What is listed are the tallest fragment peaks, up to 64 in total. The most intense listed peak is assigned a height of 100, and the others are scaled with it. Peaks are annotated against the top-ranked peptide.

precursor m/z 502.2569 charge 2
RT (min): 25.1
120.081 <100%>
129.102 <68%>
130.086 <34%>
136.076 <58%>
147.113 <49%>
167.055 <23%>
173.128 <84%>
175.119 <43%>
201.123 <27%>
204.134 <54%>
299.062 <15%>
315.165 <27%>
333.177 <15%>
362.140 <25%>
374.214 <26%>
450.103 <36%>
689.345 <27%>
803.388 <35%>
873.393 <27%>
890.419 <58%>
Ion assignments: 147.113: y1 +K, 204.134: y2 +G, 333.177: y3 +E, 689.345: y7, 803.388: y8 +N, 890.419: y9 +S, 201.123: b2 +IS, 315.165: b3 +N, 129.102: y1-18, 130.086: y1-17, 873.393: y9-17, 173.128: a2
Call: ISNGGLEEGK
How sure: high, 99%
Mods: none; Precursor mass error: +1.1 ppm; Share of listed intensity explained: 61%; Cleavages seen: 6 of 9; Neutral mass: 1002.499 Da; Order taken from the database: G4-E7

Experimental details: Source organism: Equus caballus. The sample: material: synovial fluid; extract: ProteoMiner depleted. Digested with trypsin. The instrument was Q Exactive.